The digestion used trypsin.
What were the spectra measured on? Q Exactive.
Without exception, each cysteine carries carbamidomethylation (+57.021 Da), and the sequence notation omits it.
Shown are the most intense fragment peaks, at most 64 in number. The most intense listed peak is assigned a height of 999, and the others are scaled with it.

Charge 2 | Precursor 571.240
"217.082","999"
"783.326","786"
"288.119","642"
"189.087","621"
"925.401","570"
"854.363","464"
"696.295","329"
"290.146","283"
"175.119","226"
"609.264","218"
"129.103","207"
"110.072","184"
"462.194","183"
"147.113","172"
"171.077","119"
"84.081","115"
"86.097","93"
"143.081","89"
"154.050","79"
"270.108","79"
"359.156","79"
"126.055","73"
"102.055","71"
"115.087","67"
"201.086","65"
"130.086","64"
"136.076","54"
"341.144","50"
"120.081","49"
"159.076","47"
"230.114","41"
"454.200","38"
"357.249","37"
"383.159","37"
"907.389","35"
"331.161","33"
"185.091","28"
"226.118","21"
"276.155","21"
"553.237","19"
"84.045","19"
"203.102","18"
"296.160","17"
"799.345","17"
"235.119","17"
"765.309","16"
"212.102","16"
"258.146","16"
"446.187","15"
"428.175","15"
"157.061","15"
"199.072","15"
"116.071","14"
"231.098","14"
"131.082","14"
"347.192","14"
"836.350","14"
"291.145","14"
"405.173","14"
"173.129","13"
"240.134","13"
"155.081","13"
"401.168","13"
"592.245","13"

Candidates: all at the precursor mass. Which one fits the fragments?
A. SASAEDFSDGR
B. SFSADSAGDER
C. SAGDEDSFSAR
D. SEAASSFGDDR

It's D: SEAASSFGDDR. b and y ions matched to peaks: 4 for A, 2 for B, 2 for C and 13 for D.

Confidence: 99%
Annotated peaks: 84.05 [immonium E-H2O], 102.06 [immonium E], 115.09 [internal AA-CO], 120.08 [immonium F], 131.08 [internal AS-CO], 143.08 [internal AA], 159.08 [internal AS], 175.12 [y1], 189.09 [a2], 199.07 [b2-H2O], 201.09 [internal EA], 212.10 [internal AAS-H2O], 217.08 [b2], 230.11 [internal AAS], 270.11 [b3-H2O], 288.12 [b3], 290.15 [y2], 331.16 [a4], 341.14 [b4-H2O], 359.16 [b4], 383.16 [y7-H2O++], 405.17 [y3], 428.18 [b5-H2O], 446.19 [b5], 454.20 [y9-H2O++], 462.19 [y4], 609.26 [y5], 696.30 [y6], 765.31 [y7-H2O], 783.33 [y7], 836.35 [y8-H2O], 854.36 [y8], 907.39 [y9-H2O], 925.40 [y9]